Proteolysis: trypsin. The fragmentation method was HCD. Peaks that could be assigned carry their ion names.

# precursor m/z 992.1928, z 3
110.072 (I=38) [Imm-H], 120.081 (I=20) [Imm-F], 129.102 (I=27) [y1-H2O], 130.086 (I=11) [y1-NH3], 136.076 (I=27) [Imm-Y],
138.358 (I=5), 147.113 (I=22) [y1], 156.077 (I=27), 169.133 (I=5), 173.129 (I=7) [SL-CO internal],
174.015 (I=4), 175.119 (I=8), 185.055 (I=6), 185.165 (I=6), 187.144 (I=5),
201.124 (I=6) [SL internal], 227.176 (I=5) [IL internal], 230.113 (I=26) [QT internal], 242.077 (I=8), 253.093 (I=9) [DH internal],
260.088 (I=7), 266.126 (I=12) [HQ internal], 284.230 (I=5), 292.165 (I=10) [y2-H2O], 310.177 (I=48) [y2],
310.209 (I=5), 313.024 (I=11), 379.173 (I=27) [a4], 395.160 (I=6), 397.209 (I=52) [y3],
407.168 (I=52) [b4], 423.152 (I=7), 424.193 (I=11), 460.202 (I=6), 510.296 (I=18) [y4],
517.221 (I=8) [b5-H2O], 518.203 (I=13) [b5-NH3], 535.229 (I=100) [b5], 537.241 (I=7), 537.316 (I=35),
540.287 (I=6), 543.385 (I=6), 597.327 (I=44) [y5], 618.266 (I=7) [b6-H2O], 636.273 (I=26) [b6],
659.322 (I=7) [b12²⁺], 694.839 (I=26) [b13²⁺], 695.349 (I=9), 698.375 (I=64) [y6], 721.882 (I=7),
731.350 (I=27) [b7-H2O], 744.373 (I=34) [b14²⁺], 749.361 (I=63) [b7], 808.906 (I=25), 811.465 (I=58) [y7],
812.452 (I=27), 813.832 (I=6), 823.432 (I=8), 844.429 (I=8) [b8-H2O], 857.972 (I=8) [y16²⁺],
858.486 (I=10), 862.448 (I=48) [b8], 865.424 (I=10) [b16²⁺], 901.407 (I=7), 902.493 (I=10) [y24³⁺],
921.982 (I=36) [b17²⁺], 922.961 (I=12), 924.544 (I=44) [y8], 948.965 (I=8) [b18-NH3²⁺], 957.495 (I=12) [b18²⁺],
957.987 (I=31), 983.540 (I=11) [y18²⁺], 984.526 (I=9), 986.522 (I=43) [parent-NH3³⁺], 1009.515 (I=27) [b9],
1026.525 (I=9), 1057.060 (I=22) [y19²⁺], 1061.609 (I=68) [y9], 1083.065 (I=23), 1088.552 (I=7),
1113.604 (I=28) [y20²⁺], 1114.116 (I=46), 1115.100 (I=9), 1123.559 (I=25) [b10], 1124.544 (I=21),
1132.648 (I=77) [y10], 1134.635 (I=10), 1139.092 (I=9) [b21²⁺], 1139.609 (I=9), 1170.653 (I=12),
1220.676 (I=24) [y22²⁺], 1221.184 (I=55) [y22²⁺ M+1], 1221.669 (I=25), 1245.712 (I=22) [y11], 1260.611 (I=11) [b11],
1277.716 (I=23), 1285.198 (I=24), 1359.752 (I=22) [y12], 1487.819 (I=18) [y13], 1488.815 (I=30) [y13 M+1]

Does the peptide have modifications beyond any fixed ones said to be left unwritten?
The answer is no.

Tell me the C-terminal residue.
Lysine, i.e. K.

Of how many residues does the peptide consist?
27 amino acid residues.

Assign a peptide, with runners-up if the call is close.
GPDHQTILFNHGAVQNIAHLLTSLSYK
Estimated confidence: 99%